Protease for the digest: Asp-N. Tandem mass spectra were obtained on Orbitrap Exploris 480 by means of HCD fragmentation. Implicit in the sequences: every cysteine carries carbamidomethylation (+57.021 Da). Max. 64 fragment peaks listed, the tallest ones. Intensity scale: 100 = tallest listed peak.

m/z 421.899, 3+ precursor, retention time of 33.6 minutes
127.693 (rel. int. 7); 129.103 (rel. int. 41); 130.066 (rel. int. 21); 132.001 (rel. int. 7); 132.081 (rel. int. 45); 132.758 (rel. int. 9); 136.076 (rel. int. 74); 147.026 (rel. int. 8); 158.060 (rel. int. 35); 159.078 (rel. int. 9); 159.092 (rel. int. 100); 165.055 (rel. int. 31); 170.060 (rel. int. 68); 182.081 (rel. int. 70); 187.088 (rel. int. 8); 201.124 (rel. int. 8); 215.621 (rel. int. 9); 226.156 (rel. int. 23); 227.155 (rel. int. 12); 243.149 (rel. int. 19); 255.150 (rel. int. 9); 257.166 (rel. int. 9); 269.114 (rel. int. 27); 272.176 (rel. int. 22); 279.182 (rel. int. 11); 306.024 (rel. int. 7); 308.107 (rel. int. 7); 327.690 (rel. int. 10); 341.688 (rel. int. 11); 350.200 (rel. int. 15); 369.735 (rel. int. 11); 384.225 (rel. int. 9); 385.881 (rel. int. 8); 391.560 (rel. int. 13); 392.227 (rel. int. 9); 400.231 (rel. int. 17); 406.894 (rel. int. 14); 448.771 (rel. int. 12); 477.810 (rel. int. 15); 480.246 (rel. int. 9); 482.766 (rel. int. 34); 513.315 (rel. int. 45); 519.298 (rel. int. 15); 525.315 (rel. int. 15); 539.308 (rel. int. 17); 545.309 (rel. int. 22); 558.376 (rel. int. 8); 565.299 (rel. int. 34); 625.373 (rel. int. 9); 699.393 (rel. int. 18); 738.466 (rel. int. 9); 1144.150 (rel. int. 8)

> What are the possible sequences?
WLKRDPKASY
Probability: 0.99
Other candidates: none close

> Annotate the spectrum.
ion	m/z
y1	182.081
y2	269.114
y5	565.299
y8++	482.766
y9++	539.308
b5	699.393
b5++	350.200
b5-NH3++	341.688
a2	272.176
int(PKAS)	384.225
int(KRD)	400.231
int(LKRD)	513.315
Imm-Y	136.076
Imm-W	159.092

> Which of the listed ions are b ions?
b5.